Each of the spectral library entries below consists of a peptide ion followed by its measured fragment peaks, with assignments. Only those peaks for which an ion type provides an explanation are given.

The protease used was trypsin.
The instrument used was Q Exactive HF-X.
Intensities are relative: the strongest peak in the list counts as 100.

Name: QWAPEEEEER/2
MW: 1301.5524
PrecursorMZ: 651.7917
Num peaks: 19
101.071 9 a1
102.055 13 E immonium
175.119 26 y1
287.150 19 a2
297.134 25 b2-H2O
298.118 16 b2-NH3
304.160 13 y2
315.144 10 b2
368.171 17 b3-H2O
386.181 13 b3
433.203 5 y3
450.187 5 y7-H2O++
459.195 41 y7++
562.244 10 y4
642.776 29 precursor-H2O++
691.287 24 y5
820.329 17 y6
917.382 100 y7
988.419 53 y8
Probability correct: 90%

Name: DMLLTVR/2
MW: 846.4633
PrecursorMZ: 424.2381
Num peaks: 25
104.053 6 M immonium
158.092 6 y1-NH3
173.128 7 internal TV-CO
175.119 41 y1
197.129 4 internal LT-H2O
199.180 9 internal LL-CO
201.123 9 internal TV
215.139 4 internal LT
219.080 100 a2
227.175 6 internal LL
229.064 6 b2-H2O
247.075 49 b2
257.161 9 y2-NH3
274.187 7 y2
310.212 4 internal LLT-H2O
328.223 3 internal LLT
358.208 9 y3-NH3
360.158 6 b3
375.235 42 y3
470.308 7 y4-H2O
471.289 4 y4-NH3
488.319 90 y4
583.392 3 y5-H2O
584.376 3 y5-NH3
601.403 97 y5
Probability correct: 99%

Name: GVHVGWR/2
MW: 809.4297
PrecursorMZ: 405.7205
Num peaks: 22
110.071 100 H immonium
112.087 2 R-NH3 immonium
129.102 49 a2
157.097 2 b2
158.092 4 y1-NH3
159.091 4 W immonium
175.118 22 y1
209.139 21 internal VH-CO
237.134 15 internal VH
244.107 4 internal GW
266.160 3 a3
276.144 17 b3-H2O
294.155 22 b3
327.676 50 y5++
344.171 3 y2-NH3
361.198 3 y2
401.191 3 y3-NH3
418.218 52 y3
500.260 4 y4-NH3
517.286 58 y4
637.319 2 y5-NH3
654.346 21 y5
Probability correct: 99%

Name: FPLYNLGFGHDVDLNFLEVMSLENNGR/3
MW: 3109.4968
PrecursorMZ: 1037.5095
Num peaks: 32
110.072 22 H immonium
120.081 94 F immonium
136.076 26 Y immonium
173.128 9 internal SL-CO
175.119 9 y1
183.149 21 internal PL-CO
201.123 11 internal SL
211.144 24 internal PL
217.133 18 a2
243.134 8 internal LE
245.128 26 b2
358.212 15 b3
374.207 11 internal PLY
375.202 10 internal LNF
460.226 24 y4
589.268 33 y5
631.303 21 b11++
702.352 29 y6
738.351 44 b13++
789.385 88 y7
794.894 10 b14++
843.402 12 b15-NH3++
851.914 56 b15++
920.425 100 y8
925.447 22 b16++
1019.493 72 y9
1130.526 11 y10-H2O
1131.512 8 y10-NH3
1148.536 84 y10
1408.685 16 y12
1475.690 8 b13
1522.737 13 y13
Probability correct: 99%